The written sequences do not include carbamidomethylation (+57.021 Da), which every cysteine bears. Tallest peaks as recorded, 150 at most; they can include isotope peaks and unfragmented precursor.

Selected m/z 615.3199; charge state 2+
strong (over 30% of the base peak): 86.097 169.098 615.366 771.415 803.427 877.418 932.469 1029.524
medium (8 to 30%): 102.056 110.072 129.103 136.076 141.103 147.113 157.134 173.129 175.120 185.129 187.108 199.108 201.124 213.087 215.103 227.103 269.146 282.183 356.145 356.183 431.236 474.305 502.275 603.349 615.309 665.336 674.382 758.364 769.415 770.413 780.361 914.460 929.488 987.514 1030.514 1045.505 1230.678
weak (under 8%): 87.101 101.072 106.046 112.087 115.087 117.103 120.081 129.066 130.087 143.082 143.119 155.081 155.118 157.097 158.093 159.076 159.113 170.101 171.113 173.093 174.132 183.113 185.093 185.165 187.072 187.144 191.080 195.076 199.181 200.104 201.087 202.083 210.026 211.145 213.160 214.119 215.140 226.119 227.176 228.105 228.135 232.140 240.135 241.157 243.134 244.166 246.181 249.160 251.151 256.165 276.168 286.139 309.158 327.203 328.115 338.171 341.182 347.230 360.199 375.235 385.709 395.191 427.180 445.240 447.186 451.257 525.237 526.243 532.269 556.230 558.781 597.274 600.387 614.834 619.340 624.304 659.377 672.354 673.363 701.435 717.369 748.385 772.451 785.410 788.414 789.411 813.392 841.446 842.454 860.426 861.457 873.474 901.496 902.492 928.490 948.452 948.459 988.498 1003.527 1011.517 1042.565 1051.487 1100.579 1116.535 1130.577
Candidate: LSPEEAEVVTR
Probability correct: 99%
Backbone bonds with an ion: 10 of 10 | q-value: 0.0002 | Source protein: Uncharacterized protein (SRIMR7_10685, A0ABY3YXQ3) | Residues: 222-232 | Precursor neutral mass: 1228.625 Da
Interpreted peaks: y9 = 1029.52; Imm-L/I = 86.10; y7 = 803.43; y8 = 932.47; y1 = 175.12; y6 = 674.38; a2 = 173.13; y8-H2O = 914.46; b2 = 201.12; y5 = 603.35; y4 = 474.31; PEE internal = 356.15; Imm-E = 102.06; y9-H2O = 1011.52; Imm-L/I isotope = 87.10; y3 = 375.24; y2 = 276.17; y7-H2O = 785.41; y1-NH3 = 158.09; b2-H2O = 183.11; Imm-R-NH3 = 112.09; PEEAE internal = 556.23; y10^2+ = 558.78; a2 isotope = 174.13

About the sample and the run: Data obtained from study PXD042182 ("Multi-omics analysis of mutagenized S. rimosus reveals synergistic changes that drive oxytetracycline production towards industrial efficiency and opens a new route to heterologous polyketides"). Organism of origin: Streptomyces rimosus subsp. rimosus. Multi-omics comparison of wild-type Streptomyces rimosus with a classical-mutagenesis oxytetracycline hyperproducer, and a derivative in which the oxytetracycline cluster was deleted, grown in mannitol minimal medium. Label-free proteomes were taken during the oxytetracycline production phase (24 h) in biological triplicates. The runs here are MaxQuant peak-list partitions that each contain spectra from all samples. Recorded for this sample: material: cells. The peptides come from proteins digested with trypsin. Spectra from Q Exactive HF. Charge deconvolution was applied to those fragments whose charge was readable.